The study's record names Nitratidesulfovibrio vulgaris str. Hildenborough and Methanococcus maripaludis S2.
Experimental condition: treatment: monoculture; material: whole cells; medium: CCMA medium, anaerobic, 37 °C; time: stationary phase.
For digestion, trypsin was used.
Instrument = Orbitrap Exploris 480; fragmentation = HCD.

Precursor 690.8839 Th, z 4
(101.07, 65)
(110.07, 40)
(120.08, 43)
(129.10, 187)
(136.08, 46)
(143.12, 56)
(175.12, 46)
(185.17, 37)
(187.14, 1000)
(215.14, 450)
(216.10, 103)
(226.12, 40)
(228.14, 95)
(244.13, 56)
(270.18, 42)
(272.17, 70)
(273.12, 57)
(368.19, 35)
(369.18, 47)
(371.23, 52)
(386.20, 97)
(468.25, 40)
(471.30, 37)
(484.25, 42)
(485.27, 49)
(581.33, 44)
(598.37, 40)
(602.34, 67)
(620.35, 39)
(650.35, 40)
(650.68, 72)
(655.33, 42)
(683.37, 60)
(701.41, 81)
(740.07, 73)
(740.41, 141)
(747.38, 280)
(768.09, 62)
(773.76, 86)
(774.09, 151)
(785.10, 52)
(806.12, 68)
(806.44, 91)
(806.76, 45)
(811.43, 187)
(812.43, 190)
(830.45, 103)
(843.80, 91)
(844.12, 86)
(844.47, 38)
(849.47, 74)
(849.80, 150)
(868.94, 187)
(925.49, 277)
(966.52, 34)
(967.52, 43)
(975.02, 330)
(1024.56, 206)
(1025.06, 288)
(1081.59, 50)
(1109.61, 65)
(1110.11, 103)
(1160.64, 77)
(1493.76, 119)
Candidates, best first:
- TLLNTGLVVIDKPSGPTSHEVAAWVR | 0.99
Formula: C124H202N34O37
Calculated mass: 2759.4970 Da
Mass error: +3.4 ppm
Intensity explained: 78%
Species: Methanococcus maripaludis
Interpreted peaks: y(1) at 175.12 | y(5) at 602.34 | y(6) at 701.41 | y(7) at 830.45 | y(8) at 967.52 | y(8)(2+) at 484.25 | y(12)(2+) at 655.33 | y(14) at 1493.76 | y(14)(2+) at 747.38 | y(15)(2+) at 811.43 | y(16)(2+) at 868.94 | y(17)(2+) at 925.49 | y(18)(2+) at 975.02 | y(18)(3+) at 650.35 | y(19)(2+) at 1024.56 | y(19)(3+) at 683.37 | y(21)(2+) at 1109.61 | y(21)(3+) at 740.07 | y(22)(3+) at 773.76 | y(24)(3+) at 849.47 | b(2) at 215.14 | y(7)-H2O at 812.43 | a(2) at 187.14 | NT internal at 216.10 | LN internal at 228.14 | DK internal at 244.13 | GLV internal at 270.18 | NTG internal at 273.12 | TGLV internal at 371.23 | LNTG internal at 386.20 | Imm-H at 110.07 | y(18)(3+) 13C at 650.68 | y(21)(3+) 13C at 740.41 | y(22)(3+) 13C at 774.09 | y(24)(3+) 13C at 849.80 | y(19)(2+) 13C at 1025.06 | y(21)(2+) 13C at 1110.11